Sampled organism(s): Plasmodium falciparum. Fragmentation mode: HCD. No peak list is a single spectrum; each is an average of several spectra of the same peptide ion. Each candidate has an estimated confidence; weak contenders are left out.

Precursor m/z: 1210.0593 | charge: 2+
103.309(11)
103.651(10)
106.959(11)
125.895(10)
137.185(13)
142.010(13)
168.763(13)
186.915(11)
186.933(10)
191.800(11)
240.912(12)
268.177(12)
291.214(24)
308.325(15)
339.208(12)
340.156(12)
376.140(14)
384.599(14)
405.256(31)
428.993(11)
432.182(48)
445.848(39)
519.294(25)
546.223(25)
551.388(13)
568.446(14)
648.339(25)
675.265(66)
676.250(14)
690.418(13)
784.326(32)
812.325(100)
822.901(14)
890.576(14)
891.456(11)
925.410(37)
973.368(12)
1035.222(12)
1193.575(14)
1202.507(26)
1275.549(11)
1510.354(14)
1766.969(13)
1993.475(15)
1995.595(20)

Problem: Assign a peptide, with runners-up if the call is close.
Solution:
* [iTRAQ4plex]-GDDNEHIYNNNNNIENNK[iTRAQ4plex] - secure, 99%

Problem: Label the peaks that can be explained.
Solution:
y1 291.21
y2 405.26
y3 519.29
y4 648.34
b3 432.18
b4 546.22
b5 675.27
b6 812.33
b7 925.41
b9 1202.51
a6 784.33

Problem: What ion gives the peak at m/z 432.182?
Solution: The identity of the m/z 432.182 peak is b3: the first 3 residues (GDD), charge 1+.

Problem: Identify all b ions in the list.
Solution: b3, b4, b5, b6, b7 and b9.

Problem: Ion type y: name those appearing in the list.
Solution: y1, y2, y3 and y4.